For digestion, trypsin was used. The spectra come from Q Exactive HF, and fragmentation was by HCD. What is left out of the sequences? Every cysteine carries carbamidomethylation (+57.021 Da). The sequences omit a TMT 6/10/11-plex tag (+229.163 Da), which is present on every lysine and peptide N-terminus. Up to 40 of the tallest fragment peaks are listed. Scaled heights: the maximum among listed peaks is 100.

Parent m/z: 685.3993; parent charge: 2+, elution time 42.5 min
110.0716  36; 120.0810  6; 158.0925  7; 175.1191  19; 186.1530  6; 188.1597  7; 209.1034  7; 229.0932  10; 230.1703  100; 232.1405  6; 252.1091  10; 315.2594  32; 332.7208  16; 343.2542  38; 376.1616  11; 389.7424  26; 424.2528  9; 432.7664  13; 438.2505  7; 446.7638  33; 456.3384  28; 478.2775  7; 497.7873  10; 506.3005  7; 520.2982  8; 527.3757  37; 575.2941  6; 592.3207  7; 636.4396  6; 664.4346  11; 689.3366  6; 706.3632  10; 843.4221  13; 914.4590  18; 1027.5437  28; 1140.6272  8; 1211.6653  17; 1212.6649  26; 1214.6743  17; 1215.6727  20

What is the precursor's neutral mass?
Multiplying (m/z − 1.00728) by 2 gives a neutral mass of 1368.784 Da.

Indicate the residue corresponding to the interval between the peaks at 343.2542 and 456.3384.
Observed difference: 113.0842. Matching residue: leucine or isoleucine (L/I). Residue mass: 113.0841.

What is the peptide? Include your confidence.
ILAHNNFVGR
Confidence: 0.99
Other candidates: none found

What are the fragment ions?
230.1703 is whole tag | 343.2542 is b(1) | 527.3757 is b(3) | 110.0716 is Imm-H | 446.7638 is b(6)(2+) | 315.2594 is a(1) | 456.3384 is b(2) | 1027.5437 is y(9) | 389.7424 is b(5)(2+) | 175.1191 is y(1) | 914.4590 is y(8) | 843.4221 is y(7) | 664.4346 is b(4) | 376.1616 is internal NNF | 252.1091 is internal HN | 229.0932 is internal NN | 706.3632 is y(6) | 520.2982 is b(7)(2+) | 209.1034 is internal AH | 592.3207 is y(5) | 438.2505 is b(6)-NH3(2+) | 478.2775 is y(4) | 158.0925 is y(1)-NH3 | 689.3366 is y(6)-NH3 | 232.1405 is y(2) | 636.4396 is a(4) | 575.2941 is y(5)-NH3 | 120.0810 is Imm-F

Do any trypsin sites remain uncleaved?
None were missed.

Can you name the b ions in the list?
b1, b2, b3, b4, b5, b6 and b7.

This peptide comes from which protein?
Insulin-like growth factor 2 mRNA-binding protein 1 (IGF2BP1, Q9NZI8), residues 281 to 290; it is shared, with other genes numbering 1.

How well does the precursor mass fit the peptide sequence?
The error is +0.8 ppm relative to the theoretical m/z of 685.3987.